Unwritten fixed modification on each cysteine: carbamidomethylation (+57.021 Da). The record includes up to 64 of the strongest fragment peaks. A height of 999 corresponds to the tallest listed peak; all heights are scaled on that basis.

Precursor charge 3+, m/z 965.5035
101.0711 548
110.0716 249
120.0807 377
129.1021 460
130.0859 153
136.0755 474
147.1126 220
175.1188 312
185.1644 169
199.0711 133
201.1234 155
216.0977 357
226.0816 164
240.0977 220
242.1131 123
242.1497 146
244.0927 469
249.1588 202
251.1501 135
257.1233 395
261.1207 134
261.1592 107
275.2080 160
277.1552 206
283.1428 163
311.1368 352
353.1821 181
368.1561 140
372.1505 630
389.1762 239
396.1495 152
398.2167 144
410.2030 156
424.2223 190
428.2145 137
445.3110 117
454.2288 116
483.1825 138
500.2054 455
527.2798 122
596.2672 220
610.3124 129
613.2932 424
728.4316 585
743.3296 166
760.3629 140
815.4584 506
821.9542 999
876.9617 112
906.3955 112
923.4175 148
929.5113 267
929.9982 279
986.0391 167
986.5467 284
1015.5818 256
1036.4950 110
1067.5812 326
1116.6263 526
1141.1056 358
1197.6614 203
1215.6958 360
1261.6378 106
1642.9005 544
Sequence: NEQQLFYISQPGSSVVTSLSPGEAVKK via the M+1 peak, probable, 90%
Theoretical neutral mass: 2892.4869 Da
Cleavages seen: 16 of 26
Source protein: Double-strand break repair protein MRE11 (MRE11, P49959)
Residues: 256-282
Protein's organism: Homo sapiens
Precursor neutral mass: 2893.489 Da (M+1 peak)
Order not fixed by the main ion series: N1-E2, S9-Q10, P11-V15, S18-L19, P21-E23, A24-V25
Assigned peaks:
* 147.11 = y1
* 275.21 = y2
* 445.31 = y4
* 728.43 = y7
* 815.46 = y8
* 1015.58 = y10
* 1116.63 = y11
* 1215.70 = y12
* 1642.90 = y17
* 821.95 = y17++
* 929.51 = y19++
* 986.04 = y20++
* 1067.58 = y21++
* 1141.11 = y22++
* 1197.66 = y23++
* 244.09 = b2
* 372.15 = b3
* 500.21 = b4
* 613.29 = b5
* 760.36 = b6
* 923.42 = b7
* 129.10 = y1-H2O
* 130.09 = y1-NH3
* 226.08 = b2-H2O
* 483.18 = b4-NH3
* 596.27 = b5-NH3
* 743.33 = b6-NH3
* 906.40 = b7-NH3
* 216.10 = a2
* 201.12 = int IS
* 242.11 = int PGS
* 242.15 = int QL
* 249.16 = int YI-CO
* 257.12 = int QQ
* 261.16 = int LF
* 277.16 = int YI
* 283.14 = int FY-CO
* 311.14 = int FY
* 424.22 = int LFY
* 428.21 = int PGSSV
* 454.23 = int PGEAV
* 527.28 = int PGSSVV
* 101.07 = immonium Q
* 120.08 = immonium F
* 136.08 = immonium Y
* 986.55 = y20++ isotope

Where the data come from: Taxon: Homo sapiens. Conditions of this sample: strain: primary erythroid progenitor (CFU-E) cells; material: whole cell lysate; clinical group: healthy donor; treatment: unstimulated, growth factor deprived; method: label-free LC-MS/MS, Q Exactive. The enzyme used for digestion was trypsin. Note that fragmentation was by HCD.